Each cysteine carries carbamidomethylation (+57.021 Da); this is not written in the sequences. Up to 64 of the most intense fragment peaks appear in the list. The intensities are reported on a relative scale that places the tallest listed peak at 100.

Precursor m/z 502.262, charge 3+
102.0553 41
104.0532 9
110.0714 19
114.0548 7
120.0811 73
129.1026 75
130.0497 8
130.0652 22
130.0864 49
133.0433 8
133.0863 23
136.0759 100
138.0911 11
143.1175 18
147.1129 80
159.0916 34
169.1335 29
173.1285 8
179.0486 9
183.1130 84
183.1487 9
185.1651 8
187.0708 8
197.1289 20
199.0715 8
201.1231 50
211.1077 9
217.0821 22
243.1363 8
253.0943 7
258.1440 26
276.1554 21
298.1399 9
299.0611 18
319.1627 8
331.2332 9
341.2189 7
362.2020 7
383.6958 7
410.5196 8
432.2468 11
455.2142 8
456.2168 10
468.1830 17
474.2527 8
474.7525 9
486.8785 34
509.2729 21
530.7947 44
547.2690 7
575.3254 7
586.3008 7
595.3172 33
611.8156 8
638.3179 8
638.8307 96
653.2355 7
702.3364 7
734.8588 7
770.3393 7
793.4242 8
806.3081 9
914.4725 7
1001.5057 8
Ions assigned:
- 147.1129: y1 +K
- 276.1554: y2 +E
- 575.3254: y4 +LW
- 474.2527: y7^2 +RSE
- 530.7947: y8^2 +L
- 595.3172: y9^2 +E
- 638.8307: y10^2 +S
- 129.1026: y1-H2O
- 130.0864: y1-NH3
- 258.1440: y2-H2O
- 586.3008: y9-H2O^2
- 211.1077: b2-H2O
- 298.1399: b3-H2O
- 102.0553: a1
- 201.1231: a2
- 159.0916: imm W
- 474.7525: y7^2 iso1
Proposed sequence: EVSELRSELWEK - near certain, 99%
Modifications: none
Bonds covered: 7 of 11
From protein: Neuron navigator 1 (NAV1, Q8NEY1)
Location: 1306-1317
Neutral mass: 1503.764 Da

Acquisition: Species of origin: Homo sapiens. Conditions of this sample: material: colorectal tissue, microdissected cells (FFPE); clinical group: cancer. The peptides come from proteins digested with trypsin. For these spectra the fragmentation method was HCD.